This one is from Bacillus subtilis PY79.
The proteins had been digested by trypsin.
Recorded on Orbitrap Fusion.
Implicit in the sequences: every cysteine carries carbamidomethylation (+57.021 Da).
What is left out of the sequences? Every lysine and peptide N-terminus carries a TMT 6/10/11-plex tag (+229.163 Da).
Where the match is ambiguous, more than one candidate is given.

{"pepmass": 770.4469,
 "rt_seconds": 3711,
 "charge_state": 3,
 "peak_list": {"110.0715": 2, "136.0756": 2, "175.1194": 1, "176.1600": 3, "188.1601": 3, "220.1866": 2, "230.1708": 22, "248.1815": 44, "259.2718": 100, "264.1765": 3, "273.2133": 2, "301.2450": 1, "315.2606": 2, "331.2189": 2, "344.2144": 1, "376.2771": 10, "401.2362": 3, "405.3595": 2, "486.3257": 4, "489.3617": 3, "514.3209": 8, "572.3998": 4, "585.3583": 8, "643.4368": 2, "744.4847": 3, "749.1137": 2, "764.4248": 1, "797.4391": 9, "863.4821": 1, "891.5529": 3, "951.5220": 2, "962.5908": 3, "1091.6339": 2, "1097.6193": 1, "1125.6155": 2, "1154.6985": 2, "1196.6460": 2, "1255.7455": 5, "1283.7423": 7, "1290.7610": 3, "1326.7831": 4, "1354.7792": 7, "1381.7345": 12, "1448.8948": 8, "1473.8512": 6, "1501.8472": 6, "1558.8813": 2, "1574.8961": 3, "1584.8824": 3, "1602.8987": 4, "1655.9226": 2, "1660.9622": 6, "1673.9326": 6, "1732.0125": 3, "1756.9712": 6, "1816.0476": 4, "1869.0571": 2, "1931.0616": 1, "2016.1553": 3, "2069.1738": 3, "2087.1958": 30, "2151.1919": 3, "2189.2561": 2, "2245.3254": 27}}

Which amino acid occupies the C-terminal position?
K, lysine.

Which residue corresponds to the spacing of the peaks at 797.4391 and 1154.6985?
Peak-to-peak difference 357.2594; matches lysine (K) with a TMT 6/10/11-plex tag, residue mass 357.2579.

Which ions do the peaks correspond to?
376.2771 -> y1, 489.3617 -> y2, 344.2144 -> b2, 401.2362 -> b3, 514.3209 -> b4, 585.3583 -> b5, 797.4391 -> b7, 1154.6985 -> b8, 1283.7423 -> b9, 1354.7792 -> b10, 1501.8472 -> b11, 1602.8987 -> b12, 1673.9326 -> b13, 572.3998 -> y3-CH4SO, 643.4368 -> y4-CH4SO, 744.4847 -> y5-CH4SO, 891.5529 -> y6-CH4SO, 962.5908 -> y7-CH4SO, 1091.6339 -> y8-CH4SO, 1448.8948 -> y9-CH4SO, 1732.0125 -> y12-CH4SO, 1584.8824 -> b12-H2O, 1655.9226 -> b13-H2O, 1756.9712 -> b14-CH4SO, 486.3257 -> a4, 1255.7455 -> a9, 1326.7831 -> a10, 1473.8512 -> a11, 1574.8961 -> a12, 749.1137 -> p-CH4SO+++, 230.1708 -> intact tag

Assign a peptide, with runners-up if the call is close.
GGGIAPDKEAFTAM[Oxidation]IK
Est. probability: 0.90
Other candidates: n/a

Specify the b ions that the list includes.
b2, b3, b4, b5, b7, b8, b9, b10, b11, b12 and b13.